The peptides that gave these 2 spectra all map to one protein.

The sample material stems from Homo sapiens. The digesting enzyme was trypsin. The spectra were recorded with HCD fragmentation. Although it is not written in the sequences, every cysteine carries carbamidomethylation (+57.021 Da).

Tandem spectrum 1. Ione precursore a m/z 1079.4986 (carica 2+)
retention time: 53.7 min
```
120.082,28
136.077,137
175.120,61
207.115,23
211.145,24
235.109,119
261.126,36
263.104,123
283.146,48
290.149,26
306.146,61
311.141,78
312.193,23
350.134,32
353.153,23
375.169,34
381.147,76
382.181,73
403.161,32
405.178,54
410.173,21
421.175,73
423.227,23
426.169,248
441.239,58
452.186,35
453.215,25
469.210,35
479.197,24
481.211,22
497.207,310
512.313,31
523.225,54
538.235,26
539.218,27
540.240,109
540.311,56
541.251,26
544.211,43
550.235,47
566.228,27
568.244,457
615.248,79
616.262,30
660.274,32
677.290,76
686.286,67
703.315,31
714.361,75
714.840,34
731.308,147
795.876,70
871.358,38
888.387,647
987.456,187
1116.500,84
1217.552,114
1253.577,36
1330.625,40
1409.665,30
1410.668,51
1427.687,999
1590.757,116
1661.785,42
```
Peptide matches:
- DFYAAYPLTEVPNGSNEDR - 99%
Fragment matches:
175.12 → y1
290.15 → y2
677.29 → y6
888.39 → y8
987.46 → y9
1116.50 → y10
1217.55 → y11
1330.63 → y12
1427.69 → y13
1590.76 → y14
795.88 → y14²⁺
1661.79 → y15
263.10 → b2
426.17 → b3
497.21 → b4
568.24 → b5
731.31 → b6
871.36 → y8-NH3
1409.67 → y13-H2O
1410.67 → y13-NH3
479.20 → b4-H2O
550.24 → b5-H2O
235.11 → a2
469.21 → a4
703.32 → a6
211.15 → int. PL
261.13 → int. YP
283.15 → int. FY-CO
306.15 → int. YAA
311.14 → int. FY
312.19 → int. PLT
382.18 → int. FYA
441.24 → int. PLTE
453.22 → int. FYAA
120.08 → F immonium
136.08 → Y immonium

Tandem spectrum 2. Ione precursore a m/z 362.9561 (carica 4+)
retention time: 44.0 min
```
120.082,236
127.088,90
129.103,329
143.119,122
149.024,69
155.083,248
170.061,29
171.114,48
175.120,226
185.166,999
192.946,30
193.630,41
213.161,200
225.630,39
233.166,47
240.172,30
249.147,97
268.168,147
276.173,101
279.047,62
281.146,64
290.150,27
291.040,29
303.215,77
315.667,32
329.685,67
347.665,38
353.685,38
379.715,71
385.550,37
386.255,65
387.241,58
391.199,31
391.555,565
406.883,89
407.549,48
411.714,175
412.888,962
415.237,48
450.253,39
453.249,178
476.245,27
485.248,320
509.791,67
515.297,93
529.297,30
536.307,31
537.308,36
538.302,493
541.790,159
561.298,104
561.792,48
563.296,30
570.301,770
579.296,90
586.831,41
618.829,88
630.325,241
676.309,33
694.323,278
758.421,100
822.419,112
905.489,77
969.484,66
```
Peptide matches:
- LVPGLFKDEM(+15.99)KR - 99%
Fragment matches:
175.12 → y1
303.22 → y2
450.25 → y3
225.63 → y3²⁺
579.30 → y4
290.15 → y4²⁺
694.32 → y5
347.67 → y5²⁺
822.42 → y6
411.71 → y6²⁺
969.48 → y7
485.25 → y7²⁺
541.79 → y8²⁺
570.30 → y9²⁺
618.83 → y10²⁺
412.89 → y10³⁺
213.16 → b2
386.26 → y3-CH4SO
193.63 → y3-CH4SO²⁺
515.30 → y4-CH4SO
281.15 → y4-H2O²⁺
630.33 → y5-CH4SO
676.31 → y5-H2O
315.67 → y5-CH4SO²⁺
758.42 → y6-CH4SO
379.72 → y6-CH4SO²⁺
905.49 → y7-CH4SO
453.25 → y7-CH4SO²⁺
476.25 → y7-H2O²⁺
509.79 → y8-CH4SO²⁺
538.30 → y9-CH4SO²⁺
561.30 → y9-H2O²⁺
561.79 → y9-NH3²⁺
586.83 → y10-CH4SO²⁺
185.17 → a2
127.09 → int. PG-CO
143.12 → int. GL-CO
155.08 → int. PG
171.11 → int. GL
268.17 → int. PGL
276.17 → int. FK
391.20 → int. FKD
415.24 → int. PGLF
120.08 → F immonium

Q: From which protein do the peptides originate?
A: Polycomb group RING finger protein 2 (PCGF2, P35227).

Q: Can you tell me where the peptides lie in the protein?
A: LVPGLFKDEMKR (82-93), DFYAAYPLTEVPNGSNEDR (96-114).

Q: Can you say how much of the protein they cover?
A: 9%, that is 31 of 344 residues.